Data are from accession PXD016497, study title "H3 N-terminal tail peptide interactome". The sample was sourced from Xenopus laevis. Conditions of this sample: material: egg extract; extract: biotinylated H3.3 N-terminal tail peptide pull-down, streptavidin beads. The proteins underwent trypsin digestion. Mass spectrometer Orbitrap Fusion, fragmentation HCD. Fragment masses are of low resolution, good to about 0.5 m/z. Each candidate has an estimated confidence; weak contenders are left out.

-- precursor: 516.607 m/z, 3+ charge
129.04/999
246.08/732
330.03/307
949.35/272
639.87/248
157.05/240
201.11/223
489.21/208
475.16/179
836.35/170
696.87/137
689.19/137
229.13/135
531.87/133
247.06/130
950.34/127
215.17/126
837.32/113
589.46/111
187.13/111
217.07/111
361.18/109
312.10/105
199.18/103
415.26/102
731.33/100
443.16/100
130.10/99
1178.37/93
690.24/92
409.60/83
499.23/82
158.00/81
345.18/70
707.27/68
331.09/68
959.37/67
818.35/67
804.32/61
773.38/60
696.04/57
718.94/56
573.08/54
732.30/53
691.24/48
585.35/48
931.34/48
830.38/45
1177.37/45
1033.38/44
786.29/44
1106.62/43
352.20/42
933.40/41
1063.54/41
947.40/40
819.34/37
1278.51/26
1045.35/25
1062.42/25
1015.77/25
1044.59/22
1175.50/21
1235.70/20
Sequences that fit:
- GVITDILEW(diox)KDAR (prob. 0.90)
Cleavages seen: 10 of 12
From protein: acetyl-CoA carboxylase (LOC108715603, A0A1L8HZX3)
Position in protein: 2279-2291
Taxon: Xenopus laevis
Neutral mass: 1546.799 Da
Fragment ions:
ion	m/z
a2	129.04
b2	157.05
y2-NH3	229.13
y2	246.08
y3	361.18
y6-H2O++	409.60
y7++	475.16
y4	489.21
y8++	531.87
b10-H2O++	585.35
y9++	589.46
y10++	639.87
y5-H2O	689.19
y5	707.27
y6-H2O	818.35
y6	836.35
y6 iso1	837.32
y7	949.35
y7 iso1	950.34
y8-H2O	1044.59
y8	1062.42
y10	1278.51